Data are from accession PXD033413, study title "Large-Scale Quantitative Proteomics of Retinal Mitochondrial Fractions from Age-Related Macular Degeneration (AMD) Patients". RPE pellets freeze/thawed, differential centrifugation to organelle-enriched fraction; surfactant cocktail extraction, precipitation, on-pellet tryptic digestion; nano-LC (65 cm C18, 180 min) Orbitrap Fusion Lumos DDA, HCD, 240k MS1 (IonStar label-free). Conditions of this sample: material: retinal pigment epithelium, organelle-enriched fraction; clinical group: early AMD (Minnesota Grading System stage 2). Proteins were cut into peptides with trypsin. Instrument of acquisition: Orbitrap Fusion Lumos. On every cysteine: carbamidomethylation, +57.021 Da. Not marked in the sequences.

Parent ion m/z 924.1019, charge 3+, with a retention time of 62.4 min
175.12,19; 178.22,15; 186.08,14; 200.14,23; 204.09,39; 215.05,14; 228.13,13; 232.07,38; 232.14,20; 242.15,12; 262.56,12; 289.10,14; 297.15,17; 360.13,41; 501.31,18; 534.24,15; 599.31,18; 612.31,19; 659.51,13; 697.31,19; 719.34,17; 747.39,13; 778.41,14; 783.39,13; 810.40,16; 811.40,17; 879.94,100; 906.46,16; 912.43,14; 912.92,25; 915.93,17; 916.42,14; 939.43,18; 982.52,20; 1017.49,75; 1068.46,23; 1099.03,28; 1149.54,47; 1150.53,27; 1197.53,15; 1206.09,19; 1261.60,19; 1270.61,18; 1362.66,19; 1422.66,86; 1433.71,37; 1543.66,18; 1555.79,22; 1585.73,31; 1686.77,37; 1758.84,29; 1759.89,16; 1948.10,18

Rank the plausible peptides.
ACQLTYPLHTYPKEEELYACQR (firm)

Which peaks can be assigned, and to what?
175.12 y(1)
534.24 y(4)
697.31 y(5)
939.43 y(7)
1068.46 y(8)
1422.66 y(11)
1585.73 y(12)
1686.77 y(13)
912.43 y(14) 2+
1017.49 y(16) 2+
1099.03 y(17) 2+
1149.54 y(18) 2+
1206.09 y(19) 2+
232.07 b(2)
360.13 b(3)
1261.60 y(20)-NH3 2+
1555.79 b(13)-H2O
242.15 internal-QL
289.10 internal-CQ
612.31 internal-PLHTY
912.92 y(14) 2+ isotope

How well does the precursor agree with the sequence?
The expected m/z is 924.1036, making the error -1.9 ppm.

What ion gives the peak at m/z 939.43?
The signal at m/z 939.43 is annotated y(7): the last 7 residues (ELYACQR), charge 1+.